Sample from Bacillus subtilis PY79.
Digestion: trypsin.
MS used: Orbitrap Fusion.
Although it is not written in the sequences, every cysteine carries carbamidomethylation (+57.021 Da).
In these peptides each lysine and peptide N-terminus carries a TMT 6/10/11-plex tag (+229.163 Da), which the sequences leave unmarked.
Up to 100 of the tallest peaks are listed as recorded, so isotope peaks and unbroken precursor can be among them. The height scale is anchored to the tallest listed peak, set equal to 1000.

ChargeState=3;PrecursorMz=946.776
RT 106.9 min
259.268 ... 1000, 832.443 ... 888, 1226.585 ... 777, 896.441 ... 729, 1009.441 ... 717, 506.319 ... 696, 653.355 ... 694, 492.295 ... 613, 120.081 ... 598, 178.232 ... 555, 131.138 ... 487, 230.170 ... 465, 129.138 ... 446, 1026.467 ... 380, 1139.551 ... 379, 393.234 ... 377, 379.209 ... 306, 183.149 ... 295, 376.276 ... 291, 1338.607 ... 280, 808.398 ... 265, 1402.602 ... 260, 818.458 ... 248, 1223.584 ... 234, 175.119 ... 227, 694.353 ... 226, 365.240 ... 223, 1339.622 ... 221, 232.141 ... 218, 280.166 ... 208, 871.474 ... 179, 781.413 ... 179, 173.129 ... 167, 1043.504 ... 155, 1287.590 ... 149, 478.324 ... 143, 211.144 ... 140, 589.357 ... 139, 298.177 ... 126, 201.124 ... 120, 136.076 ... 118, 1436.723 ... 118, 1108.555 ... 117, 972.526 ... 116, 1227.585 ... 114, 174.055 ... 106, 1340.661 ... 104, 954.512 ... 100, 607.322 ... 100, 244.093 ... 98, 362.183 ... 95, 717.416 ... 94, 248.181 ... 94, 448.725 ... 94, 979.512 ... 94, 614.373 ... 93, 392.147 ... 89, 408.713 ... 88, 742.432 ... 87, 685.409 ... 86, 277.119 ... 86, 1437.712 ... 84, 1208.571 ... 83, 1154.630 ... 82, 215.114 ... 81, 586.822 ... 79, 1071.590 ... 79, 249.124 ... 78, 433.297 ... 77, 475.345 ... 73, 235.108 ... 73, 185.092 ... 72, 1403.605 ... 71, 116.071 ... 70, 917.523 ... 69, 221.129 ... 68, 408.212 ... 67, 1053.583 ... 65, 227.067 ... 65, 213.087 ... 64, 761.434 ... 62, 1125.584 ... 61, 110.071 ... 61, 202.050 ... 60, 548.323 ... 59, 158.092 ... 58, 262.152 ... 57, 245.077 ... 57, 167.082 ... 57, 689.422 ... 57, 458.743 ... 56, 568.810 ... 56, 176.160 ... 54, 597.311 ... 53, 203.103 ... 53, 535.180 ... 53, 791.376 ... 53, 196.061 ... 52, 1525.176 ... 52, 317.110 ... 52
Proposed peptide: YLM(ox)QDFEDDPLSIW(diox)NSDIFGR [90%]
Cleavages seen: 18 of 20 | Protein match: Stage IV sporulation protein A (spoIVA, P35149) | Position in protein: 427-447 | Measured neutral mass: 2837.306 Da | Stretches of unproven order: E7-D8, P10-L11
Annotated peaks: imm F (120.08), tag reporter (129.14), tag reporter (131.14), imm Y (136.08), y1-NH3 (158.09), int. LS-CO (173.13), y1 (175.12), int. PL-CO (183.15), int. DP-CO (185.09), int. LS (201.12), int. PL (211.14), int. DP (213.09), y2-NH3 (215.11), int. ED-H2O (227.07), cleaved tag (230.17), y2 (232.14), int. QD (244.09), int. ED (245.08), int. FE-CO (249.12), int. FE (277.12), int. PLS-H2O (280.17), int. PLS (298.18), int. NSD (317.11), y3-NH3 (362.18), a1 (365.24), y3 (379.21), int. DFE (392.15), b1 (393.23), a2 (478.32), y4 (492.30), b2 (506.32), int. W(diox)NSD (535.18), b3-CH4SO (589.36), y5 (607.32), b3 (653.36), y6 (694.35), b4-CH4SO (717.42), b4 (781.41), y7-NH3 (791.38), y7 (808.40), b5-CH4SO (832.44), b5 (896.44), b6-CH4SO (979.51), y8-NH3 (1009.44), y8 (1026.47), b6 (1043.50), b7-CH4SO (1108.56), y9 (1139.55), y10-H2O (1208.57), b8-CH4SO (1223.58), y10 (1226.59), y10 isotope (1227.59), b8 (1287.59), b9-CH4SO (1338.61), b9-CH4SO isotope (1339.62), b9 (1402.60), b9 isotope (1403.61), y12 (1436.72)